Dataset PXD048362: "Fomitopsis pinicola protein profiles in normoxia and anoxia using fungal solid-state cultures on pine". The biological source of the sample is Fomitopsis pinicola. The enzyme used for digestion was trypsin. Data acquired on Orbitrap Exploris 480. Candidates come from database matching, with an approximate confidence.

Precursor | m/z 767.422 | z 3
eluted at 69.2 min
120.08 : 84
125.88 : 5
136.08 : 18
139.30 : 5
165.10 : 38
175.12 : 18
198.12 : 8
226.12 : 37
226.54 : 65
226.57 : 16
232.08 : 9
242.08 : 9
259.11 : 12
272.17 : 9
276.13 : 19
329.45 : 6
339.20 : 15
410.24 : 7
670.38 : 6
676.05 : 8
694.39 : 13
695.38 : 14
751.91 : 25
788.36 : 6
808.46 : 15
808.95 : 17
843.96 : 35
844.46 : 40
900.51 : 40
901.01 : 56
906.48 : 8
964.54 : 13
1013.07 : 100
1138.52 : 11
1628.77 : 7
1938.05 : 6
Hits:
1. FQPQLAIIQAGARPDSAVYVR: 0.99
PTMs: none
Monoisotopic mass: 2299.2437 Da
Explained intensity: 72%
Bond coverage: 10 of 20
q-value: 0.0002
Protein: C-1-tetrahydrofolate synthase, cytoplasmic (FOMPIDRAFT_1126251, S8DZW3)
Observed mass: 2299.244 Da
Stretches of unproven order: F1-Q2, Q9-R13, P14-D15, S16-V20
Labelled peaks:
120.08 : 84 (immonium F)
125.88 : 5 (n/a)
136.08 : 18 (immonium Y)
139.30 : 5 (n/a)
165.10 : 38 (n/a)
175.12 : 18 (y1)
198.12 : 8 (internal QP-CO)
226.12 : 37 (internal QP)
226.54 : 65 (n/a)
226.57 : 16 (n/a)
232.08 : 9 (n/a)
242.08 : 9 (n/a)
259.11 : 12 (b2-NH3)
272.17 : 9 (n/a)
276.13 : 19 (b2)
329.45 : 6 (n/a)
339.20 : 15 (internal PQL)
410.24 : 7 (internal PQLA)
670.38 : 6 (n/a)
676.05 : 8 (n/a)
694.39 : 13 (y6)
695.38 : 14 (y13++)
751.91 : 25 (y14++)
788.36 : 6 (n/a)
808.46 : 15 (y15++)
808.95 : 17 (n/a)
843.96 : 35 (y16++)
844.46 : 40 (y16++ iso1)
900.51 : 40 (y17++)
901.01 : 56 (y17++ iso1)
906.48 : 8 (y8)
964.54 : 13 (y18++)
1013.07 : 100 (y19++)
1138.52 : 11 (n/a)
1628.77 : 7 (n/a)
1938.05 : 6 (n/a)